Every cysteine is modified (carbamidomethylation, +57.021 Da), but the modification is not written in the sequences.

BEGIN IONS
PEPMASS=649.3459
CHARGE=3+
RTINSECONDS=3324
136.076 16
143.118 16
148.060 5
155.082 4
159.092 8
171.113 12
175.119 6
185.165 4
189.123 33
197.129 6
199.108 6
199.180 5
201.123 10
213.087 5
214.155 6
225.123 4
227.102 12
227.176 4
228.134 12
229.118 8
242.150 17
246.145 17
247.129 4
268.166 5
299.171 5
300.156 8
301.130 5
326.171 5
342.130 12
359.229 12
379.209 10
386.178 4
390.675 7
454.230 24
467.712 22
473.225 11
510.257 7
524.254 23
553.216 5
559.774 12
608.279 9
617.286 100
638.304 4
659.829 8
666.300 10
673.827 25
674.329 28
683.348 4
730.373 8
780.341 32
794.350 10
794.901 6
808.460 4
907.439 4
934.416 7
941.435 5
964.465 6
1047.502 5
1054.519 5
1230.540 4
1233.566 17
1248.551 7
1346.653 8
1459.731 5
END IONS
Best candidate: YHDHINPGLADLLQLGGL 99%
Modified residues: none; Precursor mass error: +5.2 ppm; Explained intensity: 74%; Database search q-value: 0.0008; Source protein: Putrescine aminotransferase (Putrescine--2-oxoglutaricacid transaminase) (PATase) (PAT) (COPRO5265_0652, B5Y8A4); Protein positions: 10-27; Species: Coprothermobacter proteolyticus; Neutral mass: 1945.016 Da; Specificity: one end was not made by the enzyme
Fragment assignments:
  617.286 b11 2+
  189.123 y2
  780.341 b6
  674.329 b12 2+ M+1
  673.827 b12 2+
  454.230 int. PGLAD
  524.254 b9 2+
  467.712 b8 2+
  1233.566 b11
  242.150 int. LQ
  246.145 y3
  136.076 Imm-Y
  559.774 b10 2+
  359.229 y4
  171.113 y2-H2O
  228.134 y3-H2O
  201.123 int. DL-CO
  666.300 b5
  608.279 b11-H2O 2+
  1346.653 b12
  730.373 b13 2+
  229.118 int. DL
  300.156 int. LAD
  934.416 b8
  390.675 b6 2+
  214.155 int. LQ-CO
  299.171 int. QLG
  553.216 b4
  199.180 int. LL-CO
  1459.731 b13
  1047.502 b9
  301.130 b2
  268.166 int. PGL
  155.082 int. PG
  638.304 a5
  227.176 int. LL

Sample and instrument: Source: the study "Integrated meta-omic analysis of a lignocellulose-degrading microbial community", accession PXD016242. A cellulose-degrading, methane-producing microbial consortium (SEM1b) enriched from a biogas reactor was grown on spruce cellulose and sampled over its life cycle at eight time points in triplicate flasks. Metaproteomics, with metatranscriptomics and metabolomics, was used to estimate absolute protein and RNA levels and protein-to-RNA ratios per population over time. Recorded for this sample: organism: SEM1b microbial consortium (Ruminiclostridium thermocellum, Coprothermobacter proteolyticus, Methanothermobacter thermautotrophicus and others); material: cells from culture; medium: spruce cellulose medium; time: 38 h. Protein cleavage by trypsin. Instrument: Q Exactive, HCD.